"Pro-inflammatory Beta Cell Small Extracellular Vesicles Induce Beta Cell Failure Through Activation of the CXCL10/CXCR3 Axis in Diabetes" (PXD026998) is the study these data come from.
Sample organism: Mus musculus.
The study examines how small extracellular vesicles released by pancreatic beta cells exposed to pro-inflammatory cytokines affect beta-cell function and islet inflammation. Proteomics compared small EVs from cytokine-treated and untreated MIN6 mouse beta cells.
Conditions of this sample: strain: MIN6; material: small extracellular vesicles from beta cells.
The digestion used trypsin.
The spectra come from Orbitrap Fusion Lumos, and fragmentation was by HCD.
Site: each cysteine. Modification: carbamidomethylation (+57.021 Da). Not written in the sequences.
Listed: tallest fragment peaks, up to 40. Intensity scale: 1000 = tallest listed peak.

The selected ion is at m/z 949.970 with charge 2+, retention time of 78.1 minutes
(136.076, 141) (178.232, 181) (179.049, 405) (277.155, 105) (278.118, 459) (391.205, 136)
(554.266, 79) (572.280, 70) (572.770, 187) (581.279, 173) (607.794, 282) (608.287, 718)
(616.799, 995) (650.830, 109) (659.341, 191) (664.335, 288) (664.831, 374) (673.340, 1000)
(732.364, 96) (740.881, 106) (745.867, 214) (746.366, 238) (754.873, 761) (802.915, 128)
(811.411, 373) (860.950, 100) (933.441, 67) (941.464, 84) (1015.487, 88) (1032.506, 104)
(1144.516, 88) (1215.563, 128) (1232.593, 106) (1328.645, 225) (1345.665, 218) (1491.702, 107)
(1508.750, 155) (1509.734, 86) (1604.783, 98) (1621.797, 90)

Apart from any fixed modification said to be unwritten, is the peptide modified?
Nope.

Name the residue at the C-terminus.
Cysteine, i.e. C.

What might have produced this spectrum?
QHLCGSHLVEALYLVC - secure, 99%

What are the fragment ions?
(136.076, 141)[imm Y] (178.232, 181)[?] (179.049, 405)[y1] (277.155, 105)[int(LY)] (278.118, 459)[y2] (391.205, 136)[y3]
(554.266, 79)[y4] (572.280, 70)[b10-H2O^2+] (572.770, 187)[b10-NH3^2+] (581.279, 173)[b10^2+] (607.794, 282)[b11-H2O^2+] (608.287, 718)[b11-NH3^2+]
(616.799, 995)[b11^2+] (650.830, 109)[?] (659.341, 191)[?] (664.335, 288)[b12-H2O^2+] (664.831, 374)[b12-NH3^2+] (673.340, 1000)[b12^2+]
(732.364, 96)[?] (740.881, 106)[?] (745.867, 214)[b13-H2O^2+] (746.366, 238)[b13-NH3^2+] (754.873, 761)[b13^2+] (802.915, 128)[?]
(811.411, 373)[b14^2+] (860.950, 100)[b15^2+] (933.441, 67)[b8] (941.464, 84)[p-NH3^2+] (1015.487, 88)[b9-NH3] (1032.506, 104)[b9]
(1144.516, 88)[b10-NH3] (1215.563, 128)[b11-NH3] (1232.593, 106)[b11] (1328.645, 225)[b12-NH3] (1345.665, 218)[b12] (1491.702, 107)[b13-NH3]
(1508.750, 155)[b13] (1509.734, 86)[?] (1604.783, 98)[b14-NH3] (1621.797, 90)[?]

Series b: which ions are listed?
b8, b9, b10, b11, b12, b13, b14 and b15.

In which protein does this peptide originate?
Insulin-2 (Ins2, P01326), residues 28 to 43.

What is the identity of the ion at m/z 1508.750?
m/z 1508.750 = b13; the first 13 residues (QHLCGSHLVEALY), charge 1+.

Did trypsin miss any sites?
Count: 0.